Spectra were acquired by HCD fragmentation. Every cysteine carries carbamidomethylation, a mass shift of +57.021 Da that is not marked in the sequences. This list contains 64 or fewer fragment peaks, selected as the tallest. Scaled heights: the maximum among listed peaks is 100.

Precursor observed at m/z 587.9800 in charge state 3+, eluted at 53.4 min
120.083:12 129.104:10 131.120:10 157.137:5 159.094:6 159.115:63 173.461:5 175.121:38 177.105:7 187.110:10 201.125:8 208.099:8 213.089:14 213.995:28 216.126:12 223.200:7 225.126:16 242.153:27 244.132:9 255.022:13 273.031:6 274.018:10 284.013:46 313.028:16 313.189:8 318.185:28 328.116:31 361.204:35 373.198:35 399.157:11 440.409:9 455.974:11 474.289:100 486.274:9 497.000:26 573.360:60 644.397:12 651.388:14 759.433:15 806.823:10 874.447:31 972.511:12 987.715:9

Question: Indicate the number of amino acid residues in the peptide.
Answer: Peptide length = 16 residues.

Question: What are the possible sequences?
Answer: SVGFLLSSPDDAVIWR
Match probability: 0.99

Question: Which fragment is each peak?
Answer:
m/z 120.083: F immonium
m/z 159.094: W immonium
m/z 159.115: a2
m/z 175.121: y1
m/z 187.110: b2
m/z 201.125: LS internal
m/z 213.089: PD internal
m/z 244.132: b3
m/z 318.185: GFL internal
m/z 328.116: PDD internal
m/z 361.204: y2
m/z 399.157: PDDA internal
m/z 474.289: y3
m/z 486.274: b5-H2O
m/z 573.360: y4
m/z 644.397: y5
m/z 759.433: y6
m/z 874.447: y7